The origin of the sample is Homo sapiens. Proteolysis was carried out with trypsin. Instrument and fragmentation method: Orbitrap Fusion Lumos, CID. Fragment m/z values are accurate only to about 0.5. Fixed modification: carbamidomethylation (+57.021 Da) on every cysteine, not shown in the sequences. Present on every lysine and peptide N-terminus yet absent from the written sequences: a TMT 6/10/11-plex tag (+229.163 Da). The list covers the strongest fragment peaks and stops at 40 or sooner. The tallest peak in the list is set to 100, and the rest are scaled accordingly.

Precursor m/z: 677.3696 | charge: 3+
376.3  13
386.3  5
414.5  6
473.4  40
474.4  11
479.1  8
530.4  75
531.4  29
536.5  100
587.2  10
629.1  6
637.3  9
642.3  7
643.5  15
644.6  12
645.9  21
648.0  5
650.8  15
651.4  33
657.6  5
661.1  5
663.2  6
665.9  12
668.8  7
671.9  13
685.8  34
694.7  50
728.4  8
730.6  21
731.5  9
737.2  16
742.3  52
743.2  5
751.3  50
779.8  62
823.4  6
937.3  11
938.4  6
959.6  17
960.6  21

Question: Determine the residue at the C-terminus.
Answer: Lysine (K).

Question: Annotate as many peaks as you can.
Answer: 376.3: y1+, 473.4: y2+, 530.4: y3+, 643.5: y4+, 730.6: y5+, 959.6: y7+, 386.3: b1+, 414.5: b5++, 479.1: b6++, 536.5: b7++, 587.2: b8++, 650.8: b9++, 694.7: b10++, 751.3: b11++, 779.8: b12++, 474.4: y2+ M+1, 531.4: y3+ M+1, 731.5: y5+ M+1

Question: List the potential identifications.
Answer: RPSQEEDTQSIGPK, almost certain, 99%

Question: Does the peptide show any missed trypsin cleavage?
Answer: None.

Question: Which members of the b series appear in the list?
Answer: b1, b5, b6, b7, b8, b9, b10, b11 and b12.